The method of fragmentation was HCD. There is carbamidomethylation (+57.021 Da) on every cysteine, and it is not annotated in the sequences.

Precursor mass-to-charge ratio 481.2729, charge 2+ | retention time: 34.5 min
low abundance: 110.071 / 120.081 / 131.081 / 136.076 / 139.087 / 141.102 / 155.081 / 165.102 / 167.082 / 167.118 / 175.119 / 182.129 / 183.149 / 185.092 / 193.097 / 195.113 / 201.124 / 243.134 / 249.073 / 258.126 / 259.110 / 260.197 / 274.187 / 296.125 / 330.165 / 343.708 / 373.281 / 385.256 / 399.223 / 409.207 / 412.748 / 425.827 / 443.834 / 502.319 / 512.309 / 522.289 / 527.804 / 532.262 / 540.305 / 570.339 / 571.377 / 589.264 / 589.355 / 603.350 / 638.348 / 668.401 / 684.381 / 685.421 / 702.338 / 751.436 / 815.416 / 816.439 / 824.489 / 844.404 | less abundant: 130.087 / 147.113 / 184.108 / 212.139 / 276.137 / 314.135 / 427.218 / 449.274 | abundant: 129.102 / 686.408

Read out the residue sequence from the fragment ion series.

Precursor m/z = 481.2729, charge = 2+, neutral mass = 960.531 Da.

y series, reading in from the C-terminus, initial value water plus a proton (19.018):
y1 147.113: +128.095 = K
y2 260.197: +113.084 = L/I
y3 373.281: +113.084 = L/I
y4 502.319: +129.038 = E
y5 589.355: +87.036 = S
y6 686.408: +97.053 = P
From the final y ion to the whole peptide (MH+): 275.13 = a gap (could be F + Q, or K + M(+15.99), in either order)

b series, read from the N-terminus, beginning at a proton (1.007):
b2 276.137: +275.130 = a gap (could be F + Q, or K + M(+15.99), in either order)
b(n) 589.264: +313.127 = an unread stretch
From the final b ion to the whole peptide (MH+ minus water): 354.26 = an unread stretch

Reading, N- to C-terminus: <275.130>PSELLK (unresolved stretches are given as masses). I and L are not distinguished.

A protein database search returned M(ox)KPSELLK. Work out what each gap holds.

275.130 Da is M(ox)K, whose residues add up to 275.130.
The whole peptide comes to 960.531 Da, against 960.531 measured.

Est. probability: 99%
Assigned peaks:
m/z 147.113: y1
m/z 260.197: y2
m/z 373.281: y3
m/z 502.319: y4
m/z 589.355: y5
m/z 686.408: y6
m/z 343.708: y6²⁺
m/z 276.137: b2
m/z 589.264: b5
m/z 129.102: y1-H2O
m/z 130.087: y1-NH3
m/z 668.401: y6-H2O
m/z 212.139: b2-CH4SO
m/z 258.126: b2-H2O
m/z 259.110: b2-NH3
m/z 638.348: b6-CH4SO
m/z 751.436: b7-CH4SO
m/z 449.274: precursor-CH4SO²⁺
m/z 167.082: int(PS-H2O)
m/z 185.092: int(PS)
m/z 243.134: int(EL)
m/z 296.125: int(PSE-H2O)
m/z 314.135: int(PSE)
m/z 330.165: int(SEL)
m/z 427.218: int(PSEL)
m/z 540.305: int(PSELL)